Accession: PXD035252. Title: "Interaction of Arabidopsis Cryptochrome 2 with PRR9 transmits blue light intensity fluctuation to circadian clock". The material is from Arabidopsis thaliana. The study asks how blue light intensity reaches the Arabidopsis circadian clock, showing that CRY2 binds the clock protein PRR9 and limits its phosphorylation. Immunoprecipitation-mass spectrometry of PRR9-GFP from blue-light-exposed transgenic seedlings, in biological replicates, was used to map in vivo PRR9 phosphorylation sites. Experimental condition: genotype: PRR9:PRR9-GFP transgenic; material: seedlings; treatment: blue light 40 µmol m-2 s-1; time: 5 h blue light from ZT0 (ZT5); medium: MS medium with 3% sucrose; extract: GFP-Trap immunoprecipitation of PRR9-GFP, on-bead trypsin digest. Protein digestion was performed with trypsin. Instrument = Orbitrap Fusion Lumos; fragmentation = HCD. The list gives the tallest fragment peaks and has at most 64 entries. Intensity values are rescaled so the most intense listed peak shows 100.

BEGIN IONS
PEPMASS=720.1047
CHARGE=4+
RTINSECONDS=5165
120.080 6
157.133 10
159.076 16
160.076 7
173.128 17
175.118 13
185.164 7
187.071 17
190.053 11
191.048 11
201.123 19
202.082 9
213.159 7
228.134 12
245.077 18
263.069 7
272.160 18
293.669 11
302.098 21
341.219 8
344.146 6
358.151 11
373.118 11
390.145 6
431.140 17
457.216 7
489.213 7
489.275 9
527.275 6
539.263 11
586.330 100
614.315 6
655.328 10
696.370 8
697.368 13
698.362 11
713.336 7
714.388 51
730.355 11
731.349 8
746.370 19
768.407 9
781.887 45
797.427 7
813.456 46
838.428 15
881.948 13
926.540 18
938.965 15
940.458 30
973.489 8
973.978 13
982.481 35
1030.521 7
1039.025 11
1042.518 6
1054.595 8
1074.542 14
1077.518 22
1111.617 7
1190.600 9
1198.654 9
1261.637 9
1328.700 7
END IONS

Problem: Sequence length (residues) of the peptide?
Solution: 27 residues in total.

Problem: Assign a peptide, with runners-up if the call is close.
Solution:
- DADEVSLALSNSIATEALHGDISQHQR (0.99)

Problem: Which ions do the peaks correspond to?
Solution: y_1 = 175.118, y_5 = 655.328, y_6 = 768.407, y_8 = 940.458, y_9 = 1077.518, y_9 2+ = 539.263, y_10 = 1190.600, y_11 = 1261.637, y_13 2+ = 746.370, y_14 2+ = 781.887, y_15 2+ = 838.428, y_16 2+ = 881.948, y_17 2+ = 938.965, y_18 2+ = 982.481, y_19 2+ = 1039.025, y_20 2+ = 1074.542, b_2 = 187.071, b_3 = 302.098, b_4 = 431.140, a_2 = 159.076, internal SLA = 272.160, internal DEV = 344.146

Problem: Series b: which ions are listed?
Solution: b2, b3 and b4.

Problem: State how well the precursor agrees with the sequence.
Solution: The mass error is -0.1 ppm, as the calculated m/z is 720.1048.

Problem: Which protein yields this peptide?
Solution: DEAD-box ATP-dependent RNA helicase 3, chloroplastic (RH3, Q8L7S8), residues 363 to 389; the same sequence is also encoded elsewhere (other genes: 3).